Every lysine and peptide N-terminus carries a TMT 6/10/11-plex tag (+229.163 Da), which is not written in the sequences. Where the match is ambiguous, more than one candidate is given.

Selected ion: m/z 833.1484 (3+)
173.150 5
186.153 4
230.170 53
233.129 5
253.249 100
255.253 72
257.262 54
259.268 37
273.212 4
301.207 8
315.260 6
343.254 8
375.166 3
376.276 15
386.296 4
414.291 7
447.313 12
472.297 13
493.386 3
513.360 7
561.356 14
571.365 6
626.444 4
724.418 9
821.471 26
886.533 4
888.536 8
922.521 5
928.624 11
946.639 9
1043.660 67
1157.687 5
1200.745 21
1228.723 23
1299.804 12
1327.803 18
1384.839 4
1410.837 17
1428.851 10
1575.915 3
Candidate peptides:
  LEVKN[Deamidated]GGAVTFTPYNAK, probability 98%
Modified residues: deamidation on N5 | Formula: C106[13C]12H188N23[15N]3O32 | Calculated mass: 2496.4197 Da | Explained intensity: 48% | Cleavages seen: 15 of 16 | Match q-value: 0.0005 | Precursor neutral mass: 2496.423 Da
Fragment assignments:
173.150 5 n/a
186.153 4 n/a
230.170 53 cleaved tag
233.129 5 n/a
253.249 100 n/a
255.253 72 n/a
257.262 54 n/a
259.268 37 n/a
273.212 4 n/a
301.207 8 n/a
315.260 6 a1+
343.254 8 b1+
375.166 3 int. PYN
376.276 15 y1+
386.296 4 n/a
414.291 7 n/a
447.313 12 y2+
472.297 13 b2+
493.386 3 n/a
513.360 7 n/a
561.356 14 y3+
571.365 6 b3+
626.444 4 n/a
724.418 9 y4+
821.471 26 y5+
886.533 4 n/a
888.536 8 n/a
922.521 5 y6+
928.624 11 b4+
946.639 9 n/a
1043.660 67 b5+
1157.687 5 b7+
1200.745 21 n/a
1228.723 23 b8+
1299.804 12 a9+
1327.803 18 b9+
1384.839 4 n/a
1410.837 17 b10-H2O+
1428.851 10 b10+
1575.915 3 b11+

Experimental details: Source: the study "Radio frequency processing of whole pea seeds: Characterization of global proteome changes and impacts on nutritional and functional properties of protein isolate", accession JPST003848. Species: Lathyrus oleraceus subsp. oleraceus. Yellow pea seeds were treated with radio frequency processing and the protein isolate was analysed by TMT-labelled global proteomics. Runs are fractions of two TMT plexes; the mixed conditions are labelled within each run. Recorded for this sample: material: seed protein isolate. Protease for the digest: trypsin. Data were collected on Q Exactive.